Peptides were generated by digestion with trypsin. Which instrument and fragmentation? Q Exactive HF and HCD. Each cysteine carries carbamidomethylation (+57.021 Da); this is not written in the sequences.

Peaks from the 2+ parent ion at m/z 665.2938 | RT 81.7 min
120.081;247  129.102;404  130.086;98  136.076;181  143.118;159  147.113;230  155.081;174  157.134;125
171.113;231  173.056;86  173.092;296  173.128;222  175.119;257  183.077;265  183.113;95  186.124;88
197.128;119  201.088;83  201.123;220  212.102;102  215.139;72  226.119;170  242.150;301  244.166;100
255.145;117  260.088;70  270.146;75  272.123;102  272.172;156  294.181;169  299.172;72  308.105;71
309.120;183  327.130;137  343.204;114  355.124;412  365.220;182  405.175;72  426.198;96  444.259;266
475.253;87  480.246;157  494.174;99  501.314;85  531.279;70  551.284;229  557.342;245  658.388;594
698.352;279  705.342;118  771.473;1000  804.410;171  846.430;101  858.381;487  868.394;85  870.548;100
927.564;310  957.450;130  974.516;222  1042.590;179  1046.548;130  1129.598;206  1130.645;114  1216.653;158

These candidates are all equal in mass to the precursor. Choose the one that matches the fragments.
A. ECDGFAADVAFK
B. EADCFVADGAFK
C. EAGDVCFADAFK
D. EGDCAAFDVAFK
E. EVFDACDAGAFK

C = EAGDVCFADAFK. Matched b and y ions per candidate: 3 for A, 4 for B, 9 for C, 3 for D and 3 for E.

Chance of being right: 0.99
Fragment annotation:
  858.381 y7
  355.124 b4-H2O
  129.102 y1-H2O
  173.092 a2
  698.352 y6
  183.077 b2-H2O
  120.081 Imm-F
  147.113 y1
  551.284 y5
  365.220 y3
  294.181 y2
  480.246 y4
  957.450 y8
  272.123 int(GDV)
  494.174 int(CFAD)
  130.086 y1-NH3
  201.088 b2
  405.175 int(FADA)
Further peaks fit a co-eluting peptide: LSSDGVLTITAPR (2+, m/z 665.37): y1 175.119, b2 201.123, y2 272.172, y4 444.259, y5 557.342, y6 658.388, y7 771.473, y9 927.564, y10 1042.590, y12 1216.653